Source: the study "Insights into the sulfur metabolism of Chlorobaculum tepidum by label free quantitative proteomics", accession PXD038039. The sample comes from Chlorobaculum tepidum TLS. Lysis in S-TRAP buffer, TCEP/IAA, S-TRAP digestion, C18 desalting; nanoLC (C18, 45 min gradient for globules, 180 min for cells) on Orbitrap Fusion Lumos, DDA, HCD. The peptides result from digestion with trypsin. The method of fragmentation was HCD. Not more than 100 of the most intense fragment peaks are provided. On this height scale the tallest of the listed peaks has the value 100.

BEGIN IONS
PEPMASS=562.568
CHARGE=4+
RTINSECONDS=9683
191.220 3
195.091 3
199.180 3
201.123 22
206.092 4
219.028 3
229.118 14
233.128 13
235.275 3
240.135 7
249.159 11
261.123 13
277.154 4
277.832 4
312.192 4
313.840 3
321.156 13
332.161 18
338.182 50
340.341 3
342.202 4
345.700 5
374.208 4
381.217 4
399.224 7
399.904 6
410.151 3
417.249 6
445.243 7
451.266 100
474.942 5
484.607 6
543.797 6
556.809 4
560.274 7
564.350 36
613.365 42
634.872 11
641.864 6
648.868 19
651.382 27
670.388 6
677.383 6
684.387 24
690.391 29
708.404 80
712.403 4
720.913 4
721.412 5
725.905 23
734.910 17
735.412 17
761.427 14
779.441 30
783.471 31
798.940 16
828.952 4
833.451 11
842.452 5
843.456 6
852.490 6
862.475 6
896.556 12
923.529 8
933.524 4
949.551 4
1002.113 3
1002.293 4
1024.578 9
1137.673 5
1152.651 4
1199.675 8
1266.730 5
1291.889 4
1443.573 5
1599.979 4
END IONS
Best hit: APYLDKLREPLATAGSLLYR
Confidence: 0.99
Runners-up: none
Molecular formula: C103H167N27O29; Monoisotopic mass: 2246.2423 Da; Explained intensity: 70%; Organism: Chlorobaculum tepidum; Measured neutral mass: 2246.243 Da
Explained peaks: SL internal at 201.123, LD internal at 229.118, PY-CO internal at 233.128, YL-CO internal at 249.159, PY internal at 261.123, YL internal at 277.154, y2-NH3 at 321.156, b3 at 332.161, y2 at 338.182, y6-H2O++ at 345.700, PYL internal at 374.208, y7-H2O++ at 381.217, a4 at 417.249, b4 at 445.243, y3 at 451.266, b9++ at 543.797, b5 at 560.274, y4 at 564.350, b11++ at 648.868, y5 at 651.382, b12++ at 684.387, y6-H2O at 690.391, y6 at 708.404, b13-H2O++ at 725.905, b13++ at 734.910, b13++ iso1 at 735.412, y7-H2O at 761.427, y7 at 779.441, b15++ at 798.940, b16-H2O++ at 833.451, b16++ at 842.452, y8-H2O at 862.475, y17-H2O++ at 949.551